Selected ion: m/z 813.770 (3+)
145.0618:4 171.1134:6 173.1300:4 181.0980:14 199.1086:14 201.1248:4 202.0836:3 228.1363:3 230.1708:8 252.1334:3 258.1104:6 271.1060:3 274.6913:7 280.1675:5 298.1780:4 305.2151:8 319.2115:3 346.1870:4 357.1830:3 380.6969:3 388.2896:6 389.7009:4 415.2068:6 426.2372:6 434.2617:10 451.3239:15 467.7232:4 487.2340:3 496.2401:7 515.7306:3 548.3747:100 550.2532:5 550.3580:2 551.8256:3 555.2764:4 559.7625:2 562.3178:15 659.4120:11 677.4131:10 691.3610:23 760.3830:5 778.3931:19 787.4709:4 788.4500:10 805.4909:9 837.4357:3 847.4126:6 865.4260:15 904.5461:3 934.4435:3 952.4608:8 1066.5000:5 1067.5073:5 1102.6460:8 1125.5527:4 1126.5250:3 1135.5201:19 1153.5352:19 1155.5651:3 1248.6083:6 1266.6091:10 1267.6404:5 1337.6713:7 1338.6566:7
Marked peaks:
m/z 451.3239: y1+ +K[TMTpro]
m/z 548.3747: y2+ +P
m/z 274.6913: y2++
m/z 677.4131: y3+ +E
m/z 904.5461: y5+ +VQ
m/z 1102.6460: y7+ +PT
m/z 551.8256: y7++
m/z 434.2617: b1+ +[TMTpro]-E
m/z 562.3178: b2+ +Q
m/z 691.3610: b3+ +E
m/z 778.3931: b4+ +S
m/z 865.4260: b5+ +S
m/z 952.4608: b6+ +S
m/z 1066.5000: b8+ +GG
m/z 1153.5352: b9+ +S
m/z 1266.6091: b10+ +L
m/z 659.4120: y3-H2O+
m/z 787.4709: y4-H2O+
m/z 788.4500: y4-NH3+
m/z 760.3830: b4-H2O+
m/z 847.4126: b5-H2O+
m/z 934.4435: b6-H2O+
m/z 1135.5201: b9-H2O+
m/z 1248.6083: b10-H2O+
m/z 837.4357: a5+
m/z 145.0618: internal-SG
m/z 171.1134: internal-PT-CO
m/z 173.1300: internal-SL-CO
m/z 181.0980: internal-PT-H2O
m/z 199.1086: internal-PT
m/z 201.1248: internal-SL
m/z 202.0836: internal-SGG
m/z 228.1363: internal-VQ
m/z 258.1104: internal-QE
m/z 280.1675: internal-PTV-H2O
m/z 298.1780: internal-PTV
m/z 426.2372: internal-PTVQ
m/z 555.2764: internal-PTVQE
m/z 305.2151: intact tag
m/z 1067.5073: b8+ iso1
Best match: [TMTpro]-EQESSSGGSLAPTVQEPK[TMTpro] 99%
PTMs: a TMTpro tag on the N-terminus and a TMTpro tag on K18; Molecular formula: C91[13C]14H173N23[15N]4O38; Bond coverage: 14 of 17; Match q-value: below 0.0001

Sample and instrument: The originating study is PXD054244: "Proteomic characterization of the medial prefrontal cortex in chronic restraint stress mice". Sample origin: Mus musculus. The sample: material: medial prefrontal cortex. The protease here was trypsin. Instrument used: Orbitrap Fusion Lumos.